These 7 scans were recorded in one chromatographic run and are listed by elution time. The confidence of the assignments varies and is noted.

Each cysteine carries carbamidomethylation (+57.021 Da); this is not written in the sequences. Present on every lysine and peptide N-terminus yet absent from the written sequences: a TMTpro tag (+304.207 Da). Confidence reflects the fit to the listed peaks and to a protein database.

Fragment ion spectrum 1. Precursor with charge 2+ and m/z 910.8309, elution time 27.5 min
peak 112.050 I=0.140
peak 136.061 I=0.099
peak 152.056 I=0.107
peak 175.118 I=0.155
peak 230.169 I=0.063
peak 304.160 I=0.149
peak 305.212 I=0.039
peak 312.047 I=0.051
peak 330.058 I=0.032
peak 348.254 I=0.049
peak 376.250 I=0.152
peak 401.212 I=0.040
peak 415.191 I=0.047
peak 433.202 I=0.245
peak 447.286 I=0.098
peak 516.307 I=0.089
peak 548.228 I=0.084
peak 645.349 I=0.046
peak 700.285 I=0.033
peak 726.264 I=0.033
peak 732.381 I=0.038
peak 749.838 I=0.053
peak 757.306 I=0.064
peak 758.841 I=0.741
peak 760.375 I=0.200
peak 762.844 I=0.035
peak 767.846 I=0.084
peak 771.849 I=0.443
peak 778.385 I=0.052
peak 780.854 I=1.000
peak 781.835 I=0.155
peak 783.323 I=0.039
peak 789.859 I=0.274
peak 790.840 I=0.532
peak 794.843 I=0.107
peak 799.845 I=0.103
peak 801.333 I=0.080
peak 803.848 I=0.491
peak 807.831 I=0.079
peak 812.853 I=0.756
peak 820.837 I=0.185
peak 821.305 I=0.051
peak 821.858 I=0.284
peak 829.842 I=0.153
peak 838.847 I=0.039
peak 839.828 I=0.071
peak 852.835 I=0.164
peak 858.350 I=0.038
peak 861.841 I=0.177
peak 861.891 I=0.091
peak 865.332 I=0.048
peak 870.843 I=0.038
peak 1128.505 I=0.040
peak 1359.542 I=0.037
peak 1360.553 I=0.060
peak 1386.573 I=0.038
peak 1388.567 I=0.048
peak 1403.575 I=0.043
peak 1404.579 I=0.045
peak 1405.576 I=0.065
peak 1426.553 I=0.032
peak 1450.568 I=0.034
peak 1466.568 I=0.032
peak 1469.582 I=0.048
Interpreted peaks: y3+ at 433.202 | b5-H3PO4+ at 760.375 | precursor-H3PO4++ at 861.841 | y1+ at 175.118 | b1+ at 376.250 | y2+ at 304.160 | b2+ at 447.286 | b3-H3PO4+ at 516.307 | y4+ at 548.228 | a1+ at 348.254 | y7-H3PO4+ at 865.332 | y3-H2O+ at 415.191 | b4-H3PO4+ at 645.349 | cleaved tag at 305.212 | b5+ at 858.350
First choice: AAS[Phospho]EDM[Oxidation]TS[Phospho]DEER
Confidence: favoured
Alternatives: AAS[Phospho]EDM[Oxidation]T[Phospho]SDEER (outside chance)

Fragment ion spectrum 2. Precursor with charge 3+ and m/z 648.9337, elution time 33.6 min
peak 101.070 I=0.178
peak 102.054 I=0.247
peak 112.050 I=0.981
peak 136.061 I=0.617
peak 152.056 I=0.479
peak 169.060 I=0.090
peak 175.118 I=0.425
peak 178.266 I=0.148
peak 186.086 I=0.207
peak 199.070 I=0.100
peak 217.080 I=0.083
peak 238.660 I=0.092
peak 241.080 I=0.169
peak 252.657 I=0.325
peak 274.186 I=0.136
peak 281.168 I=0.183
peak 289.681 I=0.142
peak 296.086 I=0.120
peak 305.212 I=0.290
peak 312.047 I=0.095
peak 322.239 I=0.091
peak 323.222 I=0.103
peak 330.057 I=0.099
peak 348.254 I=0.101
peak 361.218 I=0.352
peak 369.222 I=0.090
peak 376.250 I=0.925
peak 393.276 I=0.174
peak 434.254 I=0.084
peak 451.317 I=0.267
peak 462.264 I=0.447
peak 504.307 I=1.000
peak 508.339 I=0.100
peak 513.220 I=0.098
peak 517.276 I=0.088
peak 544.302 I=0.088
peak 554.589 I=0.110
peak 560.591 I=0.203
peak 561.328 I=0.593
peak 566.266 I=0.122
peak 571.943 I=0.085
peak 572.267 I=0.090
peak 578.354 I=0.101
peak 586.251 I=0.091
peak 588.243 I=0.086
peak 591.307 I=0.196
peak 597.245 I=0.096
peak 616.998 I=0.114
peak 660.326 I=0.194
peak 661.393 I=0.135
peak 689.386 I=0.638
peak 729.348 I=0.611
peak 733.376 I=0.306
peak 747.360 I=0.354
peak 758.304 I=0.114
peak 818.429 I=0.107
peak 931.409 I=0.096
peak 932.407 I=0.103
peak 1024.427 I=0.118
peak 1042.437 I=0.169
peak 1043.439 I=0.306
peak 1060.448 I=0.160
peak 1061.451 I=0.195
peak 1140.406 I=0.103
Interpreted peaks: b2+ at 504.307 | b1+ at 376.250 | b4+ at 689.386 | b3+ at 561.328 | y4+ at 462.264 | y1+ at 175.118 | y7-H3PO4+ at 747.360 | y3+ at 361.218 | cleaved tag at 305.212 | immonium E at 102.054 | y5+ at 591.307 | y6-H3PO4+ at 660.326 | immonium Q at 101.070 | y2+ at 274.186 | a4+ at 661.393 | y6+ at 758.304 | b5+ at 818.429 | a1+ at 348.254 | b3-NH3+ at 544.302
First choice: AQGQES[Phospho]DSS[Phospho]ETSVR
Confidence: probable
Precursor error: -2.2 ppm; Backbone bonds with an ion: 11 of 13; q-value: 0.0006

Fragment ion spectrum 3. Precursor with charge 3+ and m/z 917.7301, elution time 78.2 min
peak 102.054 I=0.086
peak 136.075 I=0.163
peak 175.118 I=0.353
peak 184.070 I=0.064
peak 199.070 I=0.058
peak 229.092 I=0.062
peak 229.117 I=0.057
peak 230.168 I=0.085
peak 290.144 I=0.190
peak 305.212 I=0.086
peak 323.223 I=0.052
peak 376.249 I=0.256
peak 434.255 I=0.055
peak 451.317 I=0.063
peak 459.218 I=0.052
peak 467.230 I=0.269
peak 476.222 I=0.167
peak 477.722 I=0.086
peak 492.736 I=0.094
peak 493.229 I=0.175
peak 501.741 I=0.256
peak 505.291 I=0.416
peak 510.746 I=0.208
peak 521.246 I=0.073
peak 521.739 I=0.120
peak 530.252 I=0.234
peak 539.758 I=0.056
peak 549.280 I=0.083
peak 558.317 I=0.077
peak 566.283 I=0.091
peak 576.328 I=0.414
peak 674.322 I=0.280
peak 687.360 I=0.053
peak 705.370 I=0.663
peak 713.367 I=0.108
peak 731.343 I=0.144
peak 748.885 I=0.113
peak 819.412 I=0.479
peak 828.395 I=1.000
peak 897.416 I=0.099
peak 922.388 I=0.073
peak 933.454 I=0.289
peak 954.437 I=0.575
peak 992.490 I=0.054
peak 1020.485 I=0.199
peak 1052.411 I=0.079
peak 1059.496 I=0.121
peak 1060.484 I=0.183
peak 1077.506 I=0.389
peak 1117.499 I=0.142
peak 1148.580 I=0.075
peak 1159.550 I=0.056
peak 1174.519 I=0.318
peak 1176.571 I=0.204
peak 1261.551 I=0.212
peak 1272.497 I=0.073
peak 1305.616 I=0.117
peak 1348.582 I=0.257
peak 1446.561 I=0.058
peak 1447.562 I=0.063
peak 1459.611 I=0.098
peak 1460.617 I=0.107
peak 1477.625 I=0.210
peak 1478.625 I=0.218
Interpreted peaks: y7+ at 828.395 | b4+ at 705.370 | y9-H3PO4+ at 954.437 | b5+ at 819.412 | b2+ at 505.291 | b3+ at 576.328 | b8+ at 1077.506 | y1+ at 175.118 | y11-H3PO4+ at 1174.519 | b6+ at 933.454 | y5+ at 674.322 | y13-H3PO4+ at 1348.582 | b1+ at 376.249 | y14-H3PO4+ iso1 at 1478.625 | y12-H3PO4+ at 1261.551 | y14-H3PO4+ at 1477.625 | b9+ at 1176.571 | b7+ at 1020.485 | y2+ at 290.144 | b8-NH3+ at 1060.484 | y3+ at 476.222 | immonium Y at 136.075 | y6+ at 731.343 | y10-H3PO4+ at 1117.499 | b8-H2O+ at 1059.496 | b10+ at 1305.616 | y8-H3PO4+ at 897.416 | immonium E at 102.054 | y9-H3PO4++ at 477.722 | cleaved tag at 305.212 | y9+ at 1052.411 | b3-H2O+ at 558.317 | a9+ at 1148.580 | y11+ at 1272.497 | y13+ iso1 at 1447.562 | int(NN) at 229.092 | y13+ at 1446.561 | int(VE) at 229.117 | b9-NH3+ at 1159.550 | a7+ at 992.490 | b4-H2O+ at 687.360
First choice: AEAENNSGVESSGYGS[Phospho]PGPTWDR
Confidence: secure
Precursor error: -3.5 ppm; Backbone bonds with an ion: 18 of 22

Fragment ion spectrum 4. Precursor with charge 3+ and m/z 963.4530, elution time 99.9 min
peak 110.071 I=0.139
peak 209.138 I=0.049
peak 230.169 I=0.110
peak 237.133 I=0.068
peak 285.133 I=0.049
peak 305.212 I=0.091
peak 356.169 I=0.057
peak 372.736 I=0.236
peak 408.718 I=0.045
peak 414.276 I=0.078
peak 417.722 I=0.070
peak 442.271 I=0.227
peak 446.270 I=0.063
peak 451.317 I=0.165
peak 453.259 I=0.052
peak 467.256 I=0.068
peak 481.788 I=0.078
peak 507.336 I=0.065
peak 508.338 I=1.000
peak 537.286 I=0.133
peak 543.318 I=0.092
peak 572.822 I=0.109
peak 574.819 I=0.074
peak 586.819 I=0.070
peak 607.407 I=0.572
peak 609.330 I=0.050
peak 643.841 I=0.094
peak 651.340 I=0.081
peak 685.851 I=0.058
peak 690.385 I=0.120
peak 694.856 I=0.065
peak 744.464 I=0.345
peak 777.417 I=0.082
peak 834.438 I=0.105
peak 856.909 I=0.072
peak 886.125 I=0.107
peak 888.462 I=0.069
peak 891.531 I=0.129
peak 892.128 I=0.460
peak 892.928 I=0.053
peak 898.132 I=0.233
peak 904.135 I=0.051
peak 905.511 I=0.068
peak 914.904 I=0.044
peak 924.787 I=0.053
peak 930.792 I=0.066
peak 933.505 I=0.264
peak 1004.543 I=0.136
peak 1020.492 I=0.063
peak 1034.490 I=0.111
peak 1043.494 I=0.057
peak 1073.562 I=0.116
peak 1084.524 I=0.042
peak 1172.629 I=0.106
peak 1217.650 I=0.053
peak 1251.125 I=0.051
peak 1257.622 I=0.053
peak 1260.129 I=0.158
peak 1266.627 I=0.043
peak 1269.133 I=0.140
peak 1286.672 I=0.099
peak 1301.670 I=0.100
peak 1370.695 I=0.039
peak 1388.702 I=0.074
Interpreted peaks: y2+ at 508.338 | y3+ at 607.407 | y4+ at 744.464 | b6+ at 933.505 | y4++ at 372.736 | b1+ at 442.271 | y1+ at 451.317 | immonium H at 110.071 | b7+ at 1004.543 | b8-H3PO4++ at 537.286 | y5+ at 891.531 | b3+ at 690.385 | b8-H3PO4+ at 1073.562 | b9-H3PO4+ at 1172.629 | b5+ at 834.438 | b10-H3PO4+ at 1301.670 | b2+ at 543.318 | cleaved tag at 305.212 | b4+ at 777.417 | b10-H3PO4++ at 651.340 | a1+ at 414.276 | y6++ at 481.788 | y8++ at 574.819 | b11-H3PO4+ at 1388.702 | b5++ at 417.722 | b9-H3PO4++ at 586.819 | int(HV) at 237.133 | b6++ at 467.256 | a6+ at 905.511 | precursor-H3PO4+++ at 930.792 | b11-H3PO4++ at 694.856 | y5++ at 446.270 | int(AFH) at 356.169 | y9-H3PO4+ at 1217.650 | y9-H3PO4++ at 609.330 | int(FH) at 285.133 | int(HV-CO) at 209.138 | b5-H2O++ at 408.718 | b15-H3PO4++ at 914.904
First choice: HTFSGVAS[Phospho]VESSS[Phospho]GEAFHVGK
Confidence: probable
Precursor error: -2.4 ppm; Backbone bonds with an ion: 14 of 20; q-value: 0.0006

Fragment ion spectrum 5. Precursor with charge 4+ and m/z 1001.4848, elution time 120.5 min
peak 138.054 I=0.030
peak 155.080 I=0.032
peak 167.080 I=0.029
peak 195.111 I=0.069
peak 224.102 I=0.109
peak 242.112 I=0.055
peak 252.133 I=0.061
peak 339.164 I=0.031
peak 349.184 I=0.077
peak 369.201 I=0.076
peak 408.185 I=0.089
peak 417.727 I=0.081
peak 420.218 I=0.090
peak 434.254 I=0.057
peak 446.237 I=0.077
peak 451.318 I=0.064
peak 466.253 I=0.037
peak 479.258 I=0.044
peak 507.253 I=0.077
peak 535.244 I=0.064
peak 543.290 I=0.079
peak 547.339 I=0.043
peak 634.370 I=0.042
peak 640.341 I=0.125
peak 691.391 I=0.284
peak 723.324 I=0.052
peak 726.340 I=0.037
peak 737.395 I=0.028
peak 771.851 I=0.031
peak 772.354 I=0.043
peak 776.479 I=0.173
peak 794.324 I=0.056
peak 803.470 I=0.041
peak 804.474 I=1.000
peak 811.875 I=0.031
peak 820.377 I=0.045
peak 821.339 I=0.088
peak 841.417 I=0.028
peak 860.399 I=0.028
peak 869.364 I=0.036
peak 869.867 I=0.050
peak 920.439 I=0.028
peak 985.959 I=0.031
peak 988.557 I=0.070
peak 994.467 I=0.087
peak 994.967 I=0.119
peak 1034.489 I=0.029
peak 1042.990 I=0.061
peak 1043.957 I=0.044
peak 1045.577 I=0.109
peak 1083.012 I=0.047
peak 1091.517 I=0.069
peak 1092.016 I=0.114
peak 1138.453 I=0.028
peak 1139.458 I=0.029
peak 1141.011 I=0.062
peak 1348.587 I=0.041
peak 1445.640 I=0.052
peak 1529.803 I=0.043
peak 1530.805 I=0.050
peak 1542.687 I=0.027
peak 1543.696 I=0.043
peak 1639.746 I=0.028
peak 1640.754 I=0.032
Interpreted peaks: b5+ at 804.474 | b4+ at 691.391 | a5+ at 776.479 | y21-H3PO4++ iso1 at 994.967 | y23-H3PO4++ iso1 at 1092.016 | int(PSG-H2O) at 224.102 | b8+ at 1045.577 | y4+ at 420.218 | y21-H3PO4++ at 994.467 | int(PPPPPG) at 543.290 | int(GPPP) at 349.184 | int(PPPPG) at 446.237 | b7+ at 988.557 | int(PP) at 195.111 | y23-H3PO4++ at 1091.517 | y5+ at 535.244 | int(GPP) at 252.133 | y22-H3PO4++ at 1042.990 | b1+ at 434.254 | y8+ at 794.324 | int(PSG) at 242.112 | y15-H3PO4+ at 1445.640 | y15-H3PO4++ at 723.324 | b14+ iso1 at 1530.805 | y17++ iso1 at 869.867 | y17-H3PO4++ at 820.377 | y16-H3PO4+ iso1 at 1543.696 | b14+ at 1529.803 | y16-H3PO4++ iso1 at 772.354 | b2+ at 547.339 | b3+ at 634.370 | y14-H3PO4+ at 1348.587 | y17++ at 869.364 | int(GP) at 155.080 | y17-H3PO4+ iso1 at 1640.754 | y16-H3PO4++ at 771.851 | int(PSGP) at 339.164 | y12-H3PO4+ iso1 at 1139.458 | y12-H3PO4+ at 1138.453 | y17-H3PO4+ at 1639.746 | y16-H3PO4+ at 1542.687
First choice: ELSGLPSGPSVGSGPPPPPPGPPPPPIS[Phospho]TSSGSDDSASR
Confidence: outside chance
Alternatives: ELSGLPSGPSVGSGPPPPPPGPPPPPISTSS[Phospho]GSDDSASR (outside chance); ELSGLPSGPSVGSGPPPPPPGPPPPPISTS[Phospho]SGSDDSASR (outside chance); ELSGLPSGPSVGSGPPPPPPGPPPPPIST[Phospho]SSGSDDSASR (outside chance)

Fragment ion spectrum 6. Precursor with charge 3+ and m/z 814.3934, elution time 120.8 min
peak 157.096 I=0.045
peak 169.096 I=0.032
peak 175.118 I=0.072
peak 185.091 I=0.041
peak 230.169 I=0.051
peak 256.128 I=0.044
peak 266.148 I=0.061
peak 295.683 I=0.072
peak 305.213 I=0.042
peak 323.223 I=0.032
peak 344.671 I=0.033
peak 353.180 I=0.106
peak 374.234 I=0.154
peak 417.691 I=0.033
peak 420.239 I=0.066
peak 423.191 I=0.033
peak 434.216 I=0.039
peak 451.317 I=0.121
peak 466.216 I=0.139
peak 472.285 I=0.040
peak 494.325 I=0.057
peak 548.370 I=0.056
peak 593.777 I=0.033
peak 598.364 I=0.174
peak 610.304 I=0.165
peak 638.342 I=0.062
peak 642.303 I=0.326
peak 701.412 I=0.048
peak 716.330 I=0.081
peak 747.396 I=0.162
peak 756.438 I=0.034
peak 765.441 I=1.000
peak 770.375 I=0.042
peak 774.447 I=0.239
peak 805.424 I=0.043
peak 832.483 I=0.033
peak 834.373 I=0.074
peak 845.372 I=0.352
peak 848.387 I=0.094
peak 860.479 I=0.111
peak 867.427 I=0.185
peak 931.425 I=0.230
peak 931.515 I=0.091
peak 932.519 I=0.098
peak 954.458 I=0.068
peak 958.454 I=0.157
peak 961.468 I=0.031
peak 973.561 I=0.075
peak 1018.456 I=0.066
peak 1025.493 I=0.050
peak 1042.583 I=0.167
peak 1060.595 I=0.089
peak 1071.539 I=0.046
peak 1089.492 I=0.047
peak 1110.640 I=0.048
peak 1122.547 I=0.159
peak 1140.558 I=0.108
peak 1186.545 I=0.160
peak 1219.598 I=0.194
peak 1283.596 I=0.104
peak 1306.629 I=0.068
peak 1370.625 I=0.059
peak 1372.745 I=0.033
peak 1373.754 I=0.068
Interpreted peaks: b4+ at 845.372 | y12++ at 642.303 | y8+ at 931.425 | y12-CH4SO+ at 1219.598 | y8-CH4SO+ at 867.427 | y12-CH4SO++ at 610.304 | b4-H3PO4+ at 747.396 | y11+ at 1186.545 | y11-CH4SO+ at 1122.547 | b5+ at 958.454 | y8++ at 466.216 | b5-H3PO4+ at 860.479 | b7-H2O+ at 1140.558 | int(SPPA) at 353.180 | y12+ at 1283.596 | b7-H3PO4+ at 1060.595 | b3+ at 716.330 | b6-H3PO4+ at 973.561 | y7+ at 834.373 | y1+ at 175.118 | y13-CH4SO+ at 1306.629 | y9-CH4SO+ at 954.458 | y9+ at 1018.456 | int(PPA) at 266.148 | y13+ at 1370.625 | y10-CH4SO+ at 1025.493 | y10+ at 1089.492 | b6+ at 1071.539 | int(PAS) at 256.128 | cleaved tag at 305.213 | y7-CH4SO+ at 770.375 | y8-CH4SO++ at 434.216 | y7++ at 417.691 | y11++ at 593.777
First choice: S[Phospho]PFEIISPPASPPEM[Oxidation]TGQR
Confidence: secure
Precursor error: -3.5 ppm; Backbone bonds with an ion: 11 of 18; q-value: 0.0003

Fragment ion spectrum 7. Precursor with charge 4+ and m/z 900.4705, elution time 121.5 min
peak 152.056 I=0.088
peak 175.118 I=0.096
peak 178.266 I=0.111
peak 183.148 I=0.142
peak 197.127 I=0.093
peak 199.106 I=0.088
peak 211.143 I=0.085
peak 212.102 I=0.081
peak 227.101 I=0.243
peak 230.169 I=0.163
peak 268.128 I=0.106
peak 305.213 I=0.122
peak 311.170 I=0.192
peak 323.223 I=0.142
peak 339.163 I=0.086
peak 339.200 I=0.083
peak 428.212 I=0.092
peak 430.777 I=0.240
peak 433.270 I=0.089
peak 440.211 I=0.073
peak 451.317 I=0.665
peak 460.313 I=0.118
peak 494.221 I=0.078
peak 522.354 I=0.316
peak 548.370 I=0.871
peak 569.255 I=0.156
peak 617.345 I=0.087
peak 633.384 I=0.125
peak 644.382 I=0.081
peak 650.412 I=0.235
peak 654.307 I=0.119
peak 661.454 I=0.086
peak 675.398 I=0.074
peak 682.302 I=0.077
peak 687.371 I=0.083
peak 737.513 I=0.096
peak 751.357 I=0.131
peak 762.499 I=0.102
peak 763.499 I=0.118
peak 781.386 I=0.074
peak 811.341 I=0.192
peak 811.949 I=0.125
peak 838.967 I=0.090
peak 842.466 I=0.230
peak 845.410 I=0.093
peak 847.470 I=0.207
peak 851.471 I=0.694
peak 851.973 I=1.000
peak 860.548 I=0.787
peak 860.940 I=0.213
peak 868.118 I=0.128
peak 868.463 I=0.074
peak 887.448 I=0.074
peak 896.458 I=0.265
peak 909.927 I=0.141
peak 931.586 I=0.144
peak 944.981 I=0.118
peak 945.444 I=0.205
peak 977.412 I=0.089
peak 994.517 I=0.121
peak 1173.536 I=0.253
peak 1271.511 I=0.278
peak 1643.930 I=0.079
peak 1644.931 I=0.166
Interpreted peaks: y5+ at 860.548 | y1+ at 451.317 | y2+ at 522.354 | b11-H3PO4++ at 896.458 | y5++ at 430.777 | y3+ at 650.412 | b10-H3PO4++ at 860.940 | b11++ at 945.444 | y6+ at 931.586 | b10++ at 909.927 | y3-NH3+ at 633.384 | cleaved tag at 305.213 | b13-H3PO4++ at 994.517 | b3-H3PO4++ at 460.313 | y4+ at 763.499 | b12-H3PO4++ at 944.981 | b1+ at 737.513 | b9++ at 845.410 | int(PSTAA) at 428.212 | b5-H3PO4++ at 617.345 | int(PLQ) at 339.200 | y10++ at 644.382
First choice: KT[Phospho]VS[Phospho]FSAAEEAPVPEPSTAAPLQAK
Confidence: probable
Alternatives: KT[Phospho]VSFS[Phospho]AAEEAPVPEPSTAAPLQAK (outside chance)
Precursor error: -0.7 ppm; Backbone bonds with an ion: 11 of 24; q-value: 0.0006

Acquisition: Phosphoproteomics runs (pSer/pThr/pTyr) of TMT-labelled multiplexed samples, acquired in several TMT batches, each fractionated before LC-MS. Sample conditions: fraction: 1. Proteins were cut into peptides with trypsin. Acquired with HCD fragmentation.